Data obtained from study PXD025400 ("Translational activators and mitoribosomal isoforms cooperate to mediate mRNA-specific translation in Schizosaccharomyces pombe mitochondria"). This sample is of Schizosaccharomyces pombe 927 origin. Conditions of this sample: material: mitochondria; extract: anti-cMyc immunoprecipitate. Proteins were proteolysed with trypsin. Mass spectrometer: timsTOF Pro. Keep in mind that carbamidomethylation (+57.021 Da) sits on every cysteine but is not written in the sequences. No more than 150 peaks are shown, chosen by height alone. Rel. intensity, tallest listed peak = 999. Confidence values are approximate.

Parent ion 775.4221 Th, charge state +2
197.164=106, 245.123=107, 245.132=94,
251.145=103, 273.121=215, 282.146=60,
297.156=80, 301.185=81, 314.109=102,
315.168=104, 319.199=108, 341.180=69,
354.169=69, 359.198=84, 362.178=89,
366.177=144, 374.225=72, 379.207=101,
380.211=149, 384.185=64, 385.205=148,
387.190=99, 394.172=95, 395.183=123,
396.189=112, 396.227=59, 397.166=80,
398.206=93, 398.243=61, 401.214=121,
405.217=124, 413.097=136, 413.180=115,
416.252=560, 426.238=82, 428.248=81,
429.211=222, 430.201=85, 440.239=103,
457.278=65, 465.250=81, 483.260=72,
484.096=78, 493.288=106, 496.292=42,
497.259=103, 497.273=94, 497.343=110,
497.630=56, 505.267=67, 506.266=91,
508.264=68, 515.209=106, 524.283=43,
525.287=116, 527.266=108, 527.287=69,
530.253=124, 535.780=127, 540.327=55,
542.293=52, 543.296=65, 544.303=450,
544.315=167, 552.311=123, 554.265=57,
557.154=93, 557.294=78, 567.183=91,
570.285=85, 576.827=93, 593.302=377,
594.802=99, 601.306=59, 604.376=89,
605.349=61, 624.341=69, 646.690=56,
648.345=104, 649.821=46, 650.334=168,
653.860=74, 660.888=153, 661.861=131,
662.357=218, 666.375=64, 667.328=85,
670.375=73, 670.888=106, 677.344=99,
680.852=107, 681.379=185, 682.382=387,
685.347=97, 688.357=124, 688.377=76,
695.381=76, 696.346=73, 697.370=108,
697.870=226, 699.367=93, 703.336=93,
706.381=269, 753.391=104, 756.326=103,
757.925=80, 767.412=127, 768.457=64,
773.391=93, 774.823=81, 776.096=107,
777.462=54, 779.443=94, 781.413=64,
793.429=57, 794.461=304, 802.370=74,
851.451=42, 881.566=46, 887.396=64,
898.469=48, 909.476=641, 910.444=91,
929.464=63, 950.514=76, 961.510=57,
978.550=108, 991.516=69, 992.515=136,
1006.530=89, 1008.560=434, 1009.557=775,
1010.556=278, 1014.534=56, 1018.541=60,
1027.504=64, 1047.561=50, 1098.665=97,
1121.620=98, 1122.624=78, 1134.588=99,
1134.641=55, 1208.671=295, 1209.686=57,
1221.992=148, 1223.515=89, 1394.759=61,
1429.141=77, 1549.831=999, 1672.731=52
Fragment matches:
m/z 273.12: internal ANS
m/z 297.16: internal NSI-H2O
m/z 301.19: y(3)-H2O
m/z 315.17: internal NSI
m/z 319.20: y(3)
m/z 366.18: internal DIH
m/z 398.21: internal QPTA
m/z 398.24: y(4)-H2O
m/z 401.21: a(5)
m/z 416.25: y(4)
m/z 429.21: b(5)
m/z 465.25: internal VDIH
m/z 524.28: b(6)-H2O
m/z 527.29: y(5)-NH3
m/z 542.29: b(6)
m/z 544.32: y(5)
m/z 552.31: y(10)-H2O(2+)
m/z 624.34: b(7)-NH3
m/z 661.86: y(12)(2+)
m/z 681.38: y(6)
m/z 688.38: y(13)-H2O(2+)
m/z 697.37: y(13)(2+)
m/z 794.46: y(7)
m/z 851.45: b(9)-H2O
m/z 909.48: y(8)
m/z 991.52: y(9)-NH3
m/z 1006.53: b(10)
m/z 1008.56: y(9)
m/z 1121.62: y(10)
m/z 1122.62: y(10)+i
m/z 1134.59: b(11)
m/z 1208.67: y(11)
m/z 1549.83: prec
Match: GVANSIVDIHQPTAK (confidence 0.99)
Formula: C67H112N20O22; Mass error: +2.3 ppm; Neutral mass: 1548.830 Da